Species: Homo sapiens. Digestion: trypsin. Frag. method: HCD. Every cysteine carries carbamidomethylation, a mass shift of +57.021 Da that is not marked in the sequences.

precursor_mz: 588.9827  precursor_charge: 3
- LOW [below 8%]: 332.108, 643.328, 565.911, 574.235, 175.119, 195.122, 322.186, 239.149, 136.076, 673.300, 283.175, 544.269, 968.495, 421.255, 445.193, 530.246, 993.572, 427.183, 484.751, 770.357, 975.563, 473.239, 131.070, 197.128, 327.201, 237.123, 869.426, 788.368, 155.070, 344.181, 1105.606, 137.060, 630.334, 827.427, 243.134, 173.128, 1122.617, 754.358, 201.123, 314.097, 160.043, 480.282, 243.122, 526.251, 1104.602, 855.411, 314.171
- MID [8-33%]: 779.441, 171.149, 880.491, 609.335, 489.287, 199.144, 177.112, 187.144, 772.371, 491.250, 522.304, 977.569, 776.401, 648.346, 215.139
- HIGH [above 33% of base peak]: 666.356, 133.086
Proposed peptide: VVDDTLELTLGSTVFR (confident)
Modified residues: none; Chemical formula: C78H129N19O27; Intensity explained: 62%; Backbone bonds with an ion: 13 of 15; From protein: A-kinase anchor protein 11 (AKAP11, Q9UKA4); Taxon: Homo sapiens; Measured neutral mass: 1763.926 Da
Peak labels: 171.149 a_2, 173.128 int(TV-28), 175.119 y_1, 187.144 int(TL-28), 197.128 int(TL-18), 199.144 b_2, 201.123 int(TV), 215.139 int(TL), 243.134 int(LE), 314.097 int(DDT-18), 314.171 b_3, 322.186 y_2, 332.108 int(DDT), 344.181 int(TLE), 421.255 y_3, 445.193 int(DDTL), 522.304 y_4, 530.246 b_5, 609.335 y_5, 643.328 b_6, 648.346 y_6-18, 666.356 y_6, 754.358 b_7-18, 772.371 b_7, 779.441 y_7, 880.491 y_8, 968.495 b_9-18, 975.563 y_9-18, 993.572 y_9, 1104.602 y_10-18, 1105.606 y_10-18+i, 1122.617 y_10